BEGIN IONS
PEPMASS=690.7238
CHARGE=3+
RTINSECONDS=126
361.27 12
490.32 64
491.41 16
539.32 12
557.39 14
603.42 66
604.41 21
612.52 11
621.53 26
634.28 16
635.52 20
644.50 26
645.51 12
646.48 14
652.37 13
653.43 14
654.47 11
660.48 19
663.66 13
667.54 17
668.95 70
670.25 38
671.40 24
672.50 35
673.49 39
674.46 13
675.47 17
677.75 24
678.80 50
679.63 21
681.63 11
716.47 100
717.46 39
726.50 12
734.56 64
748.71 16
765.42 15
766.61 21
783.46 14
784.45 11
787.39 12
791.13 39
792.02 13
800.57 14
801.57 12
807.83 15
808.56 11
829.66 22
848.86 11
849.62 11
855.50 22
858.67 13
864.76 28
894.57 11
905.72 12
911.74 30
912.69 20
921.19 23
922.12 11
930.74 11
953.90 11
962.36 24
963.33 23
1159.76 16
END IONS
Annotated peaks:
361.27 → y3 +LTK
490.32 → y4 +E
603.42 → y5 +L
716.47 → y6 +L
829.66 → y7 +L
930.74 → y8 +T
1159.76 → y11 +GGD
644.50 → y12^2 +Q
557.39 → b5
670.25 → b6 +L
783.46 → b7 +L
621.53 → b12^2
734.56 → b14^2 +LL
791.13 → b15^2 +L
855.50 → b16^2 +E
539.32 → b5-18
652.37 → b6-18
653.43 → b6-17
765.42 → b7-18
894.57 → b8-17
612.52 → b12-18^2
668.95 → b13-18^2
491.41 → y4 iso1
604.41 → y5 iso1
717.46 → y6 iso1
Matches:
#1 ELLNSLLQGGDTLLLELTK (50%)
#2 ELLNSLLQGGDTLILELTK (50%)
The sequence fits with Ile and with Leu.
Observed mass: 2069.150 Da

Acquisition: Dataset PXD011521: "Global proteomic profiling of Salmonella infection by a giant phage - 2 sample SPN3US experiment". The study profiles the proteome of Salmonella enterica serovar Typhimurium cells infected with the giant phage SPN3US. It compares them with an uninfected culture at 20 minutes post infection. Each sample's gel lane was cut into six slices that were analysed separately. Cleavage enzyme: trypsin. The instrument used was LTQ Orbitrap Velos. Fragment masses are of low resolution, good to about 0.5 m/z.